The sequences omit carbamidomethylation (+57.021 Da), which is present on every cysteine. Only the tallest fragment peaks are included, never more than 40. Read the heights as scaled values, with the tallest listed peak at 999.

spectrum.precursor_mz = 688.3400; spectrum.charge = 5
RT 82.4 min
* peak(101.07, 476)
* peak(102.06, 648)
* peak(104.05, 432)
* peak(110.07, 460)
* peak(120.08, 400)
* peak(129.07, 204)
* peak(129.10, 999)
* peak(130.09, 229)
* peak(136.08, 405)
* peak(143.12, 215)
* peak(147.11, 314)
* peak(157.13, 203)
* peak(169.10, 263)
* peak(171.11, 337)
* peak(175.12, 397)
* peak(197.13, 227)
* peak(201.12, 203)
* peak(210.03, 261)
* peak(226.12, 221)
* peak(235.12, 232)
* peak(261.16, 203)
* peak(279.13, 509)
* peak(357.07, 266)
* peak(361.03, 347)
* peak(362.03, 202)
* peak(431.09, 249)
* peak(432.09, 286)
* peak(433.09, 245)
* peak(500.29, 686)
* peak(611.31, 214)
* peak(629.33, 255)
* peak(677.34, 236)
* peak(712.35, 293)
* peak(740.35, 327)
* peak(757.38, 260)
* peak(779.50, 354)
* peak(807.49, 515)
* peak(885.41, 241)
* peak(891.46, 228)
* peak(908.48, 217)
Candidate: ITHKGEIEIESDAPMKEQEAAMEIQEPAANK
Confidence: tentative, 60%
Peak assignments: 101.07 imm Q | 102.06 imm E | 104.05 imm M | 110.07 imm H | 129.10 y1-H2O | 130.09 y1-NH3 | 147.11 y1 | 197.13 b2-H2O | 261.16 y2 | 500.29 y5 | 611.31 y6-H2O | 629.33 y6 | 712.35 b13++ | 740.35 y7-NH3 | 757.38 y7 | 891.46 b8-NH3 | 908.48 b8

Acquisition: The biological material was derived from Homo sapiens. Conditions of this sample: material: peripheral blood mononuclear cells; treatment: untreated control; extract: nuclear proteins; method: Q Exactive LC-MS/MS. Digestion protease: trypsin. Fragmentation = HCD.